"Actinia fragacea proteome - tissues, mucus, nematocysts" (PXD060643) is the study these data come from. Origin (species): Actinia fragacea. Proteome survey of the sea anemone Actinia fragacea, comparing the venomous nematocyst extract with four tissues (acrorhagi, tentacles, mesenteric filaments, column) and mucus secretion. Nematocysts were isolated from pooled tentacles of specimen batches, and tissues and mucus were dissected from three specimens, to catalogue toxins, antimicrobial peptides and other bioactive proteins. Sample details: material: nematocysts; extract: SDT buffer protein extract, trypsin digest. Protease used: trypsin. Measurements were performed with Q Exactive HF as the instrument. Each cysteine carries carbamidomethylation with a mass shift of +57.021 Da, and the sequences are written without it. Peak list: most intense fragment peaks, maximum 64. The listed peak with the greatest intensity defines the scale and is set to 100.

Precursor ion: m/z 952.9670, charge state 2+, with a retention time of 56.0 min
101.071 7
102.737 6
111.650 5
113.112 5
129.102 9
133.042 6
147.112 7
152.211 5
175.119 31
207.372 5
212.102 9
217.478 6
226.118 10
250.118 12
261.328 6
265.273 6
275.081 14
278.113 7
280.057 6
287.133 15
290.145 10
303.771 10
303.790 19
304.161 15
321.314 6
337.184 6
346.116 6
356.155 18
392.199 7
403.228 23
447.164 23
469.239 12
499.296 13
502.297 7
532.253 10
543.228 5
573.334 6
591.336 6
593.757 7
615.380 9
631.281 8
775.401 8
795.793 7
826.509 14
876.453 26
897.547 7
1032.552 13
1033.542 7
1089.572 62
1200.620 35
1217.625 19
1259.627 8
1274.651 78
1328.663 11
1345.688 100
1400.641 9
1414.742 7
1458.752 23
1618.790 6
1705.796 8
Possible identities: {"TANCIAGQGGVTCLVLDR": "99%"}
Modifications: only the fixed ones
Monoisotopic mass: 1903.9244 Da
Precursor error: -2.6 ppm
Cleavages seen: 14 of 17
Source protein: cGMP-dependent protein kinase (LOC116289897, A0A6P8HC44)
Protein positions: 425-442
Neutral mass: 1903.919 Da
Residues whose order the peaks leave open: T1-N3, G10-V11
Ions assigned: immonium Q 101.071, immonium C(cam) 133.042, y1 175.119, int NC 275.081, b3 287.133, y2 290.145, int ANC 346.116, y3 403.228, b4 447.164, y4 502.297, b5-NH3 543.228, y5 615.380, b6 631.281, y6 775.401, y7 876.453, y9 1032.552, y10 1089.572, y11-NH3 1200.620, y11 1217.625, y12 1274.651, y13-NH3 1328.663, y13 1345.688, y14 1458.752, y15 1618.790